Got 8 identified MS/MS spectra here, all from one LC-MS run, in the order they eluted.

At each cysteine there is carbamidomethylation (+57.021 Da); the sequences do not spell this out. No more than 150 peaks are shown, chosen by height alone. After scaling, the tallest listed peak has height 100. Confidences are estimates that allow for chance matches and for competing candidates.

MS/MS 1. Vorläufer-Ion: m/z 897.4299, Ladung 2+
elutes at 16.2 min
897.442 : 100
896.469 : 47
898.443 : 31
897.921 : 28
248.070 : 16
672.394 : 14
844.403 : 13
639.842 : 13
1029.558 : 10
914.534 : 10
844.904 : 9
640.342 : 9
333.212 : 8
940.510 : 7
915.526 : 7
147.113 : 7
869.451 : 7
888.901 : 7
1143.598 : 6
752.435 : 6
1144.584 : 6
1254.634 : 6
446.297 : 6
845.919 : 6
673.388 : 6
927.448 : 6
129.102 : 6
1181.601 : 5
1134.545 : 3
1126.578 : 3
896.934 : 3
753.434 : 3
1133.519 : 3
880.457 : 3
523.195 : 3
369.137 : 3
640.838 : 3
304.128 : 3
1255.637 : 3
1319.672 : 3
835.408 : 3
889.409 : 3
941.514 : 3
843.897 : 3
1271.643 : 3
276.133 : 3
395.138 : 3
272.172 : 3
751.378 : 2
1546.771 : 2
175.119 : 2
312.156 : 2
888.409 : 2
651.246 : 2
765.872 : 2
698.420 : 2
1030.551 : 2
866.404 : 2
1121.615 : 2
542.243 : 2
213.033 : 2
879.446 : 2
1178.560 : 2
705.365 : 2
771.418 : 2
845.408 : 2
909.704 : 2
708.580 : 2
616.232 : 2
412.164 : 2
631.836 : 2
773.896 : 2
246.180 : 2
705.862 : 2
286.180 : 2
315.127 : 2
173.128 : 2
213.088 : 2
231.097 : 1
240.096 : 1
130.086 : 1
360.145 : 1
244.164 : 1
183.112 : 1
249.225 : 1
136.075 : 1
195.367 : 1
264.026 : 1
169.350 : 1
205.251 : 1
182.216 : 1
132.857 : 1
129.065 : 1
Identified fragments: 129.102 y1-18; 130.086 y1-17; 147.113 y1; 246.180 y2; 248.070 b2; 333.212 y3; 395.138 b3; 446.297 y4; 523.195 b4; 651.246 b5; 672.394 y6; 773.896 y13(2+); 888.409 prec-18(2+); 888.901 prec-17(2+); 889.409 prec-17(2+) isotope; 914.534 y8; 1029.558 y9; 1126.578 y10-17; 1143.598 y10; 1254.634 y11-17; 1255.637 y11-17 isotope; 1271.643 y11; 1546.771 y13
Possible identities:
#1 SCFQQNN[+0.9840]NKPEISVK: 90%
#2 SCFQQNNN[+0.9840]KPEISVK: 10%
Too few site-determining ions to place the modification firmly.
Chemical formula: C75H120N22O27S
Calculated monoisotopic mass: 1792.8414 Da
Intensity explained: 23%
Protein match: Utrophin (UTRN, P46939)
Location: 3022-3036
Species: Homo sapiens

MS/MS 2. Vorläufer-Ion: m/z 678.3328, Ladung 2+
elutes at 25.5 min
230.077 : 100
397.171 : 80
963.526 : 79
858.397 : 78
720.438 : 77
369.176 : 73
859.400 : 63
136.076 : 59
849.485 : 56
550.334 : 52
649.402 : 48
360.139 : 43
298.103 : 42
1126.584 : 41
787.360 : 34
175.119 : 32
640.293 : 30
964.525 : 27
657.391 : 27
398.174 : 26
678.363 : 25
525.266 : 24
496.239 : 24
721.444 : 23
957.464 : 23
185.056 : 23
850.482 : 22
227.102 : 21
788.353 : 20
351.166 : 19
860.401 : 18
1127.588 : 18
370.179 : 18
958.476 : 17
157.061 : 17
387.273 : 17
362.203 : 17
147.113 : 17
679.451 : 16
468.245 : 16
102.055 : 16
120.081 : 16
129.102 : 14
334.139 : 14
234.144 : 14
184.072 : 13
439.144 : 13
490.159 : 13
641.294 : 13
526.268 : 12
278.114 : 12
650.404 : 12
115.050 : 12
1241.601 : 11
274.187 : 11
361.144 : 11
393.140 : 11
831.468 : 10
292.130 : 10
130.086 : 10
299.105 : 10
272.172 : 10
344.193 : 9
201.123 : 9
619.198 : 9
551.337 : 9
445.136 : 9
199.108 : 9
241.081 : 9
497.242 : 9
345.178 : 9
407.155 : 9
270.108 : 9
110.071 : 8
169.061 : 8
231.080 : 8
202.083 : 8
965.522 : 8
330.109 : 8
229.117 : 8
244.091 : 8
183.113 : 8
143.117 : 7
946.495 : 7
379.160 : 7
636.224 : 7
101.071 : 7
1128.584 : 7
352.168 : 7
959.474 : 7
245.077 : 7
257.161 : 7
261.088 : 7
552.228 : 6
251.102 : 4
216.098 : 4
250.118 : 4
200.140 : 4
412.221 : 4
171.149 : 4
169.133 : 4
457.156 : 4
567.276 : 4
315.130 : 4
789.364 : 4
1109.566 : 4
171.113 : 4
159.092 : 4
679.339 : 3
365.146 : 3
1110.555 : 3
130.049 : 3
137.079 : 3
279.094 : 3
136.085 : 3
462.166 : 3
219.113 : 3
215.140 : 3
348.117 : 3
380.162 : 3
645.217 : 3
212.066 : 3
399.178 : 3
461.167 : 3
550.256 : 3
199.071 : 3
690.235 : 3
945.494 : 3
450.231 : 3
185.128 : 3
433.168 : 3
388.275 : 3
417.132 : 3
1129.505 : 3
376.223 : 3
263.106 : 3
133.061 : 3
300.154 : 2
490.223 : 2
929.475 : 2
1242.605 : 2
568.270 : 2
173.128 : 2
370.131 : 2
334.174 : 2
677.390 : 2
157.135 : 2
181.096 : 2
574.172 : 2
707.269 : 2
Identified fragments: 102.055 imm E; 136.076 imm Y; 137.079 imm Y isotope; 175.119 y1; 202.083 a2; 212.066 b2-18; 230.077 b2; 231.080 b2 isotope; 257.161 y2-17; 274.187 y2; 300.154 int. EAV; 315.130 int. NEA; 334.174 int. AVY; 365.146 a3; 376.223 int. VYL; 387.273 y3; 388.275 y3 isotope; 393.140 b3; 407.155 int. YNE; 490.159 b4-17; 550.334 y4; 551.337 y4 isotope; 619.198 b5-17; 636.224 b5; 649.402 y5; 650.404 y5 isotope; 690.235 b6-17; 707.269 b6; 720.438 y6; 721.444 y6 isotope; 831.468 y7-18; 849.485 y7; 850.482 y7 isotope; 946.495 y8-17; 963.526 y8; 964.525 y8 isotope; 965.522 y8 2nd isotope; 1109.566 y9-17; 1126.584 y9; 1127.588 y9 isotope; 1128.584 y9 2nd isotope
Possible identities:
#1 NN[+0.9840]YNEAVYLVR: 95%
#2 N[+0.9840]NYNEAVYLVR: 5%
Too few site-determining ions to place the modification firmly.
Chemical formula: C60H90N16O20
Calculated monoisotopic mass: 1354.6517 Da
Intensity explained: 39%
Protein match: Nuclear cap-binding protein subunit 1 (NCBP1, Q09161)
Location: 119-129
Species: Homo sapiens

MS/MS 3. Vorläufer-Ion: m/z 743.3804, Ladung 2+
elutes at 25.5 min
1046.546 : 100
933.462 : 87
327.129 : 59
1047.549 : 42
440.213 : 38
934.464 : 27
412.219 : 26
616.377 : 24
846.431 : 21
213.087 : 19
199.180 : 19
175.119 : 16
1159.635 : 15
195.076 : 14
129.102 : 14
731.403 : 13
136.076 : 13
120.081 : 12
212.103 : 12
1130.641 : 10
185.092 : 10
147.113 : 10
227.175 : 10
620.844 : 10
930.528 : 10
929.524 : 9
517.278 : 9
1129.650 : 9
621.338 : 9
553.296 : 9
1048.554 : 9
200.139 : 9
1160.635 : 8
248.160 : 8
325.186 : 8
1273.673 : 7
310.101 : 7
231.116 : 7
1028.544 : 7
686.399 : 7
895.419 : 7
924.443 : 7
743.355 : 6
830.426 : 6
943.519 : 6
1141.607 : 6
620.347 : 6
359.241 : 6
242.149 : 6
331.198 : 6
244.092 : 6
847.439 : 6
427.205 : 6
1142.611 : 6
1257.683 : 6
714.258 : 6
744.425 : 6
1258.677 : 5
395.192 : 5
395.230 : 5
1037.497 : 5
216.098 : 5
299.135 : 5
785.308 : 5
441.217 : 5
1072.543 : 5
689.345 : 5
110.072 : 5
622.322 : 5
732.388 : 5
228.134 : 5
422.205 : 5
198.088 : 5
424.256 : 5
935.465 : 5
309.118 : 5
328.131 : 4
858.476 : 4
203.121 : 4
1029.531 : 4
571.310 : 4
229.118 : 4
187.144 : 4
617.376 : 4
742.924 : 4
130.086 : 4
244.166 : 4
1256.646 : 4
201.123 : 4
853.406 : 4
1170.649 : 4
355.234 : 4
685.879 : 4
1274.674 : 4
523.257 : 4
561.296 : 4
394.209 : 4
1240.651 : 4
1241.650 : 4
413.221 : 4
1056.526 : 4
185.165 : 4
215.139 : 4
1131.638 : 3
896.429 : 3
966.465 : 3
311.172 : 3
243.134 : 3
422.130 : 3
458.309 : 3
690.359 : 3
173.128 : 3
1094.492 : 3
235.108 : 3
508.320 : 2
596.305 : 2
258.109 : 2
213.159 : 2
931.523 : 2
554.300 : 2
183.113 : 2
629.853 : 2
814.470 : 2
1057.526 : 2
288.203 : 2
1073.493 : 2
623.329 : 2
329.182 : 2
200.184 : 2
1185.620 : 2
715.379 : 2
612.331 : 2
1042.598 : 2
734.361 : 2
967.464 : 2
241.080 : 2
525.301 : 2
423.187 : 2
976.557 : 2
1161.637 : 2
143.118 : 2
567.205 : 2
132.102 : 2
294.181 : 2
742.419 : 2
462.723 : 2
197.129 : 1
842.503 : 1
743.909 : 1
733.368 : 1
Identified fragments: 173.128 int. LS-28; 175.119 y1; 183.113 int. LS-18; 185.092 a2; 195.076 b2-18; 199.180 int. IL-28; 200.139 int. NI-28; 200.184 int. IL-28 isotope; 201.123 int. LS; 212.103 int. PN; 213.087 b2; 227.175 int. IL; 228.134 int. NI; 288.203 y2; 299.135 a3; 309.118 b3-18; 310.101 b3-17; 325.186 int. PNI; 327.129 b3; 328.131 b3 isotope; 329.182 int. GTVA; 359.241 y3; 412.219 a4; 413.221 a4 isotope; 422.205 b4-18; 423.187 b4-17; 440.213 b4; 441.217 b4 isotope; 458.309 y4; 525.301 a5; 553.296 b5; 554.300 b5 isotope; 571.310 y11-18(2+); 616.377 y6; 617.376 y6 isotope; 622.322 b6-18; 623.329 b6-18 isotope; 731.403 y7; 846.431 y8; 847.439 y8 isotope; 933.462 y9; 934.464 y9 isotope; 935.465 y9 2nd isotope; 1028.544 y10-18; 1046.546 y10; 1047.549 y10 isotope; 1048.554 y10 2nd isotope; 1159.635 y11; 1160.635 y11 isotope; 1161.637 y11 2nd isotope; 1256.646 y12-17; 1273.673 y12; 1274.674 y12 isotope
Possible identities:
#1 DPNILSDDGTVALR: 99%
Chemical formula: C62H104N18O24
Calculated monoisotopic mass: 1484.7471 Da
Intensity explained: 62%
Protein match: Prolyl endopeptidase (PREP, P48147)
Location: 115-128
Species: Homo sapiens

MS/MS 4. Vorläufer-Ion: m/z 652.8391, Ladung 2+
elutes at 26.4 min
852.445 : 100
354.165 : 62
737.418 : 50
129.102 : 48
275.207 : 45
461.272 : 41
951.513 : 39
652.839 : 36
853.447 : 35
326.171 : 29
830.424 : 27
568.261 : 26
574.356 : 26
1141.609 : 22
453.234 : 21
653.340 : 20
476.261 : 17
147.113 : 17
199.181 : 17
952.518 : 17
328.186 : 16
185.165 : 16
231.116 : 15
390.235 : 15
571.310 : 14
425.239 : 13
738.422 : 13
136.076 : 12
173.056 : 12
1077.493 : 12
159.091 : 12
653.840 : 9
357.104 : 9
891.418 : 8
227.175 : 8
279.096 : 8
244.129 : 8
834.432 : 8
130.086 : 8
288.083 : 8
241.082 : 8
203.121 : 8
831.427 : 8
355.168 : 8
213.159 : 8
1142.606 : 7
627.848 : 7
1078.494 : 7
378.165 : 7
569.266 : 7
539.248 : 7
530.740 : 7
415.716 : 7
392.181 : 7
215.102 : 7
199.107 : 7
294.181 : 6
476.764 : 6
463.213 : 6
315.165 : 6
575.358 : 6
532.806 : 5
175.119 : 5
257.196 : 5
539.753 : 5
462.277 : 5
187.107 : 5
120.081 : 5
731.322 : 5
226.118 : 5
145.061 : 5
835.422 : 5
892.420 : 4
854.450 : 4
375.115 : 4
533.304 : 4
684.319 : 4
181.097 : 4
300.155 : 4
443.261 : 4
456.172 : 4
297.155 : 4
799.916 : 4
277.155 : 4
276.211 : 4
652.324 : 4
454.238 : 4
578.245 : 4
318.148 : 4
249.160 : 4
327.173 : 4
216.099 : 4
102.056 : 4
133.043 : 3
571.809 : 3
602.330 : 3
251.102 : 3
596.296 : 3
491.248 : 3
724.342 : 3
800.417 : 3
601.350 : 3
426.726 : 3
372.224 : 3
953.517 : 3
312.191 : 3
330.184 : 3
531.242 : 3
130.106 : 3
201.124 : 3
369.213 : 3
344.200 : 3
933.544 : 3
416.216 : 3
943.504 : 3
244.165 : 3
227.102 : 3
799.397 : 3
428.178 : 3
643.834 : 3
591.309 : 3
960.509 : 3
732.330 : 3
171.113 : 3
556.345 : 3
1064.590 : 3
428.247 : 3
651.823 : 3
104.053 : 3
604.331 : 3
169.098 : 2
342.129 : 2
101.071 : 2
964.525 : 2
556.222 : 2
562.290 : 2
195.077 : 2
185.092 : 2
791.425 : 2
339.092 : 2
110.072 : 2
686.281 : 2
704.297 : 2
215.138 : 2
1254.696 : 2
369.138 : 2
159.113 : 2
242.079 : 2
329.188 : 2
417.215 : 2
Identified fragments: 101.071 imm Q; 102.056 imm E; 129.102 y1-18; 130.086 y1-17; 130.106 y1-18 isotope; 136.076 imm Y; 147.113 y1; 185.165 int. IV-28; 187.107 int. VD-28; 213.159 int. IV; 215.102 int. VD; 241.082 b2; 244.129 int. DK; 249.160 int. YI-28; 251.102 int. DY-28; 257.196 y2-18; 275.207 y2; 276.211 y2 isotope; 277.155 int. YI; 279.096 int. DY; 300.155 int. IAD; 315.165 int. ADK; 326.171 a3; 327.173 a3 isotope; 328.186 int. IVD; 329.188 int. IVD isotope; 354.165 b3; 355.168 b3 isotope; 369.213 y6(2+); 372.224 y3-18; 378.165 int. VDY; 390.235 y3; 392.181 int. DYI; 425.239 a4; 426.726 y7(2+); 428.247 int. IADK; 443.261 y4-18; 453.234 b4; 454.238 b4 isotope; 461.272 y4; 462.277 y4 isotope; 476.261 y8(2+); 476.764 y8(2+) isotope; 491.248 int. IVDY; 532.806 y9(2+); 533.304 y9(2+) isotope; 556.345 y5-18; 568.261 b5; 569.266 b5 isotope; 574.356 y5; 575.358 y5 isotope; 643.834 prec-18(2+); 652.839 prec(2+); 653.340 prec(2+) isotope; 653.840 prec(2+) 2nd isotope; 731.322 b6; 732.330 b6 isotope; 737.418 y6; 738.422 y6 isotope; 834.432 y7-18; 835.422 y7-17; 852.445 y7; 853.447 y7 isotope; 854.450 y7 2nd isotope; 951.513 y8; 952.518 y8 isotope; 953.517 y8 2nd isotope; 1064.590 y9
Possible identities:
#1 [-17.0265]-QEIVDYIADKK: 99%
Chemical formula: C59H93N13O20
Calculated monoisotopic mass: 1303.6660 Da
Intensity explained: 69%
Protein match: Acyl carrier protein, mitochondrial (NDUFAB1, O14561)
Location: 142-152
Species: Homo sapiens
Probably co-isolated: DGDSVMVLPTIPEEEAKK/3 at m/z 653.33, with 173.056 b2; 288.083 b3; 375.115 b4; 604.331 y5; 830.424 y7; 943.504 y8; 1141.609 y10; 1254.696 y11

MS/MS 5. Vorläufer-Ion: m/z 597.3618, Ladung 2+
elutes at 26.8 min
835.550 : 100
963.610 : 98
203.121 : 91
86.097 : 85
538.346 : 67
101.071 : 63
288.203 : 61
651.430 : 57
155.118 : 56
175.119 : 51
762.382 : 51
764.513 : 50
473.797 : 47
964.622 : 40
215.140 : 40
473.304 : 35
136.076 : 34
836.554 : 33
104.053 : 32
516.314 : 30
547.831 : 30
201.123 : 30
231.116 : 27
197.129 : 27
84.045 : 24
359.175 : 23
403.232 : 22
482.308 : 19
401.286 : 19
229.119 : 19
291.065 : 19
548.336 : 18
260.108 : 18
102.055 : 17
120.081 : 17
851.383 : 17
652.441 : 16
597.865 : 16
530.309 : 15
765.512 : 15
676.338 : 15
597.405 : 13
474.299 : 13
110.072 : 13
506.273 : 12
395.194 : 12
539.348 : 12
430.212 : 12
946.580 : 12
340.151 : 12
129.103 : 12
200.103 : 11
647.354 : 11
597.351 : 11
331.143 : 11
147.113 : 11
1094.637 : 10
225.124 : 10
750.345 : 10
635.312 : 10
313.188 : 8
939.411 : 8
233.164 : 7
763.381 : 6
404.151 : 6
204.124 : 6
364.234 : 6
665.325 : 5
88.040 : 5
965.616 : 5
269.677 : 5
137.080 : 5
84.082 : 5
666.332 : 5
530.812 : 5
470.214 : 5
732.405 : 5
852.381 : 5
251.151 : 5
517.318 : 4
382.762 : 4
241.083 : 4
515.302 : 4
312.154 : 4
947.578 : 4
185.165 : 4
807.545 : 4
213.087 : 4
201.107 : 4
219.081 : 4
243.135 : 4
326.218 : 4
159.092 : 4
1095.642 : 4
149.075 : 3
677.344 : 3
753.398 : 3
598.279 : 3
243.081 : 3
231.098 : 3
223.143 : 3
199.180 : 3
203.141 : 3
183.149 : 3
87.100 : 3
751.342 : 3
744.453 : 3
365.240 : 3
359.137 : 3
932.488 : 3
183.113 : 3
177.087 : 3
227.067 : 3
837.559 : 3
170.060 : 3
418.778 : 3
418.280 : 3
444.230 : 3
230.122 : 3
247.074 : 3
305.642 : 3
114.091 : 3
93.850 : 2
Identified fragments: 84.045 imm Q-17; 86.097 imm L/I; 87.100 imm L/I isotope; 101.071 imm Q; 104.053 imm M; 110.072 imm H; 175.119 y1; 200.103 int. QA; 201.107 int. QA isotope; 203.121 a2; 204.124 a2 isotope; 231.116 b2; 251.151 int. LH; 260.108 int. MQ; 288.203 y2; 313.188 int. QAL; 326.218 y5(2+); 331.143 int. MQA; 359.175 b3; 364.234 int. LLH; 382.762 y6(2+); 401.286 y3; 418.280 y7(2+); 418.778 y7(2+) isotope; 430.212 b4; 444.230 int. MQAL; 473.797 y8-17(2+); 474.299 y8-17(2+) isotope; 482.308 y8(2+); 538.346 y4; 539.348 y4 isotope; 547.831 y9(2+); 548.336 y9(2+) isotope; 651.430 y5; 764.513 y6; 765.512 y6 isotope; 835.550 y7; 836.554 y7 isotope; 837.559 y7 2nd isotope; 946.580 y8-17; 947.578 y8-17 isotope; 963.610 y8; 964.622 y8 isotope
Possible identities:
#1 VMQALLHIIR: 99%
Chemical formula: C54H96N16O12S
Calculated monoisotopic mass: 1192.7114 Da
Intensity explained: 60%
Protein match: Importin-7 (IPO7, O95373)
Location: 542-551
Species: Homo sapiens

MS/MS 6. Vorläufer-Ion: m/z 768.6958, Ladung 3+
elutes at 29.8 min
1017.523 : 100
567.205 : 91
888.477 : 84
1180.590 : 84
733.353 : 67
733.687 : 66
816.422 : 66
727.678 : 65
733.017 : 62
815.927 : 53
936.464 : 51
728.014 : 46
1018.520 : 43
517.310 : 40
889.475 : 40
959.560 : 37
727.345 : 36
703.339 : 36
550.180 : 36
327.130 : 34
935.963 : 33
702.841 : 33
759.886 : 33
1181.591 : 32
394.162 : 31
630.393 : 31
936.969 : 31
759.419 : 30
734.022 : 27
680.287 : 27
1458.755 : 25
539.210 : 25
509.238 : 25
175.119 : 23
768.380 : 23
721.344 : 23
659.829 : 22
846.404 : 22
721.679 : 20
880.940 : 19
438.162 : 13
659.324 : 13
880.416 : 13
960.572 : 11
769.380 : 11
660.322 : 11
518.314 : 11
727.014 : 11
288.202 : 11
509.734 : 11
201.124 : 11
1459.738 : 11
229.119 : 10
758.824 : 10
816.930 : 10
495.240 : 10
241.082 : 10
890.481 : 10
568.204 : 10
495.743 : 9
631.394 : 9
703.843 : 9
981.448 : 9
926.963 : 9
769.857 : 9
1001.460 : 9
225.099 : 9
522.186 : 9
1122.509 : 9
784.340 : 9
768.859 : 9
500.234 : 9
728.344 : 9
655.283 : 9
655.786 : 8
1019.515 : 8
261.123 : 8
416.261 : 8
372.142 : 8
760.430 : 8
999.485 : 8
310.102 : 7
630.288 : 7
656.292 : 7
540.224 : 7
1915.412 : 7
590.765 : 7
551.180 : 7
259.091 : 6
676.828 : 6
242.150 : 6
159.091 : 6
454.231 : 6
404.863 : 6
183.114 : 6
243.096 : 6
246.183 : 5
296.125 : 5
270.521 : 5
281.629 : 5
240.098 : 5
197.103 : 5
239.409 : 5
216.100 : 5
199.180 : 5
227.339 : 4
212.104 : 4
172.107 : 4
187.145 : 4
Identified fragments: 175.119 y1; 288.202 y2; 416.261 y3; 517.310 y4; 518.314 y4 isotope; 630.393 y5; 631.394 y5 isotope; 659.324 y10(2+); 702.841 y11(2+); 703.339 y11(2+) isotope; 703.843 y11(2+) 2nd isotope; 815.927 y13(2+); 816.422 y13(2+) isotope; 816.930 y13(2+) 2nd isotope; 888.477 y7; 889.475 y7 isotope; 890.481 y7 2nd isotope; 935.963 y15-17(2+); 936.464 y15-17(2+) isotope; 936.969 y15-17(2+) 2nd isotope; 1017.523 y8; 1018.520 y8 isotope; 1019.515 y8 2nd isotope; 1180.590 y9; 1181.591 y9 isotope
Possible identities:
#1 [+42.0106]-QDMQEIISHYEEELTQLR: 99%
Chemical formula: C98H154N26O36S
Calculated monoisotopic mass: 2303.0740 Da
Intensity explained: 39%
Protein match: Keratin, type I cytoskeletal 23 (KRT23, Q9C075)
Location: 327-344
Species: Homo sapiens

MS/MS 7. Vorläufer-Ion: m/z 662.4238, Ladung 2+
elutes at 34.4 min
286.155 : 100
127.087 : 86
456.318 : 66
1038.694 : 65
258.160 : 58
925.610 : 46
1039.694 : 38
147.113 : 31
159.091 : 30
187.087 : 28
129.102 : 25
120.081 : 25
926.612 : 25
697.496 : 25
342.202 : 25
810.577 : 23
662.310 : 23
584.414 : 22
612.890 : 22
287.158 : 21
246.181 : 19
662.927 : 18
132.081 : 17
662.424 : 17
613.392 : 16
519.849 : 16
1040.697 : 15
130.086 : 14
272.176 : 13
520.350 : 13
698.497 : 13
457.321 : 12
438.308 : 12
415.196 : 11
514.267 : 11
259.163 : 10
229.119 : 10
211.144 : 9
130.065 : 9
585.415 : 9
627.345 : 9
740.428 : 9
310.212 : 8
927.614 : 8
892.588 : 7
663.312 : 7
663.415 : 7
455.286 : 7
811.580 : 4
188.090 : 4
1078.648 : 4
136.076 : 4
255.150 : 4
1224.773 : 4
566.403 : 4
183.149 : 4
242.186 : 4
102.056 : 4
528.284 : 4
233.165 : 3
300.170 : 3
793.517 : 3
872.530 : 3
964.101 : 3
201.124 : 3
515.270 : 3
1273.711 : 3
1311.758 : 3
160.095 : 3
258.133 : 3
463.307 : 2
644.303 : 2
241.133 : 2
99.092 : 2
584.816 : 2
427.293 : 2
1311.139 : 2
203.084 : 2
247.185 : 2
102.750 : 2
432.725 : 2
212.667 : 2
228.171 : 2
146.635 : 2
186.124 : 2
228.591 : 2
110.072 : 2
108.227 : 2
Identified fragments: 129.102 y1-18; 130.086 y1-17; 147.113 y1; 159.091 imm W; 160.095 imm W isotope; 183.149 int. PI-28; 201.124 int. LD-28; 211.144 int. PI; 228.171 y2-18; 229.119 int. LD; 242.186 int. LK; 246.181 y2; 247.185 y2 isotope; 258.160 a2; 259.163 a2 isotope; 272.176 int. WL-28; 286.155 b2; 287.158 b2 isotope; 300.170 int. WL; 310.212 int. PIV; 342.202 int. LDL; 415.196 int. WLD; 438.308 y4-18; 455.286 int. LDLL; 456.318 y4; 457.321 y4 isotope; 463.307 y8(2+); 514.267 b4; 515.270 b4 isotope; 519.849 y9(2+); 520.350 y9(2+) isotope; 528.284 int. WLDL; 584.414 y5; 585.415 y5 isotope; 612.890 y10(2+); 613.392 y10(2+) isotope; 627.345 b5; 662.424 prec(2+); 662.927 prec(2+) isotope; 697.496 y6; 698.497 y6 isotope; 740.428 b6; 810.577 y7; 811.580 y7 isotope; 925.610 y8; 926.612 y8 isotope; 927.614 y8 2nd isotope; 1038.694 y9; 1039.694 y9 isotope; 1040.697 y9 2nd isotope; 1224.773 y10
Possible identities:
#1 VWLDLLKPIVK: 99%
Chemical formula: C66H110N14O14
Calculated monoisotopic mass: 1322.8326 Da
Intensity explained: 77%
Protein match: FERM, ARHGEF and pleckstrin domain-containing protein 1 (FARP1, Q9Y4F1)
Location: 93-103
Species: Homo sapiens

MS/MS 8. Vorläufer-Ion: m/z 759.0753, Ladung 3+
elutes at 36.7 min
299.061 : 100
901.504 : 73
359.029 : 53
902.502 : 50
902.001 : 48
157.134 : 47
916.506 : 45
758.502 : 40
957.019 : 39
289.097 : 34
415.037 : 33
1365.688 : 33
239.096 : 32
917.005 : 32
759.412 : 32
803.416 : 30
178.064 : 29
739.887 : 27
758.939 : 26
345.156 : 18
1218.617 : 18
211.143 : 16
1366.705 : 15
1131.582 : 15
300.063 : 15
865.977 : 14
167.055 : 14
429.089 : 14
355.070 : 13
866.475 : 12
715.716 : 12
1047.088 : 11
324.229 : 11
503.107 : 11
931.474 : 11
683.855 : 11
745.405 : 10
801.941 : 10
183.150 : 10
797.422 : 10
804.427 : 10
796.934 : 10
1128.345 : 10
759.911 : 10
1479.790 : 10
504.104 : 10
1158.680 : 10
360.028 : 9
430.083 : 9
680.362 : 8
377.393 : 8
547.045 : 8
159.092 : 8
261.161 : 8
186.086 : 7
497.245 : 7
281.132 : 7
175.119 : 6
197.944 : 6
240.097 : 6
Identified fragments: 157.134 a2; 175.119 y1; 324.229 int. PLL; 345.156 b3; 739.887 y13(2+); 803.416 y7; 901.504 y16(2+); 902.001 y16(2+) isotope; 902.502 y16(2+) 2nd isotope; 931.474 y8; 957.019 y17-17(2+); 1131.582 y10; 1218.617 y11; 1365.688 y12
Possible identities:
#1 ALCQPLLLFSSLQHGYSLAR picked at isotope +1: 90%
Chemical formula: C103H164N28O28S
Calculated monoisotopic mass: 2273.1991 Da
Intensity explained: 34%
Protein match: TBC1 domain family member 24 (TBC1D24, Q9ULP9)
Location: 362-381
Species: Homo sapiens

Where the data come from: Source species: Homo sapiens. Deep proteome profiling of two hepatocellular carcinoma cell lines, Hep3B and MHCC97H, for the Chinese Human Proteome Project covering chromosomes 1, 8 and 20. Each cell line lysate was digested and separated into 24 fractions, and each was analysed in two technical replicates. Sample details: run type: fraction series; strain: Hep3B; material: cells; health: hepatocellular carcinoma; method: Q Exactive, data-dependent LC-MS/MS; fraction: fraction 23. For these spectra the fragmentation method was HCD.